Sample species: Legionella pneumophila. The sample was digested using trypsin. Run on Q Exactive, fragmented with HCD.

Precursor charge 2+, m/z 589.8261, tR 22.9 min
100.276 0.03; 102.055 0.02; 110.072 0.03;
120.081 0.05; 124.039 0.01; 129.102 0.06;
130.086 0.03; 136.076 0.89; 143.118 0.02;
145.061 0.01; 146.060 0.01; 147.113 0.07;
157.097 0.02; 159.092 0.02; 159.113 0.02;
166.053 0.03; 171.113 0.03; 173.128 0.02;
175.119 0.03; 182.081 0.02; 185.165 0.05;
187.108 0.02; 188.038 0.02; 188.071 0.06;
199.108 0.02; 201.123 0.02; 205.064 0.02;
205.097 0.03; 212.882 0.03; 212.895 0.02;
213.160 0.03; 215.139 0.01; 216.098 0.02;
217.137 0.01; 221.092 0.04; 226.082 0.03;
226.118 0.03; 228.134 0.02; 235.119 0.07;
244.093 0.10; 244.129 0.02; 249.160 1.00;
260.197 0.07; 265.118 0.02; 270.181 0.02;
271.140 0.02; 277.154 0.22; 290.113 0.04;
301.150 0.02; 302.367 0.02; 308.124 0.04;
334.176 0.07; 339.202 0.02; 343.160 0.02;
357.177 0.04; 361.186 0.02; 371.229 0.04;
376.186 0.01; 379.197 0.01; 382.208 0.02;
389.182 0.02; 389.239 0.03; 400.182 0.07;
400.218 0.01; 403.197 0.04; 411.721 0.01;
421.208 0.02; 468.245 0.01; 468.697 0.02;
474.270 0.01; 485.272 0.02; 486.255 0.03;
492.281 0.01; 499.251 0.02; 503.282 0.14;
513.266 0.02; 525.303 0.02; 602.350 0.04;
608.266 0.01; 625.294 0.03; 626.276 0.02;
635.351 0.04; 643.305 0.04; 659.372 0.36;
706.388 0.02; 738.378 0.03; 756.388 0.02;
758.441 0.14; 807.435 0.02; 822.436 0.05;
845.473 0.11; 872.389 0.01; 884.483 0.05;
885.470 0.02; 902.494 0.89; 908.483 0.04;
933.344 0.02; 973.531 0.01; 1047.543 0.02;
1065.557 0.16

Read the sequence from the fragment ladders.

With a charge of 2+, the precursor at m/z 589.8261 amounts to 1177.638 Da as a neutral molecule.

y-ion series, C-terminus onward, starting at 19.018 (water plus a proton):
y1 147.113: +128.095 = K
y2 260.197: +113.084 = L/I
y3 389.239: +129.042 = E
y4 503.282: +114.043 = N
y5 602.350: +99.068 = V
y6 659.372: +57.022 = G
y7 758.441: +99.069 = V
y8 845.473: +87.032 = S
y9 902.494: +57.021 = G
y10 1065.557: +163.063 = Y
End of the y ladder to MH+: 113.09 = L/I

b series (read from the N-terminus; start 1.007, a proton):
b2 277.154: +276.147 = a gap that fits L/I + Y (order open)
b3 334.176: +57.022 = G
b4 421.208: +87.032 = S

The peptide matched here is LYGSVGVNEIK; its mass is calculated as 1177.634 Da. These steps cannot tell L from I.

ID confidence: firm, 99%
Peak annotations:
mz,ion
102.055,imm. E
129.102,y1-H2O+
130.086,y1-NH3+
136.076,imm. Y
145.061,internal GS
147.113,y1+
157.097,internal VG
159.113,internal SV-CO
187.108,internal SV
216.098,internal NE-CO
221.092,internal YG
226.082,internal NE-H2O
226.118,internal GSV-H2O
244.093,internal NE
244.129,internal GSV
249.160,a2+
260.197,y2+
271.140,internal GVN
277.154,b2+
290.113,internal YGS-H2O
301.150,internal GSVG
308.124,internal YGS
334.176,b3+
343.160,internal VNE
357.177,internal NEI
371.229,y3-H2O+
389.239,y3+
400.182,internal GVNE
403.197,b4-H2O+
421.208,b4+
485.272,y4-H2O+
486.255,y4-NH3+
503.282,y4+
602.350,y5+
659.372,y6+
758.441,y7+
845.473,y8+
884.483,y9-H2O+
885.470,y9-NH3+
902.494,y9+
1047.543,y10-H2O+
1065.557,y10+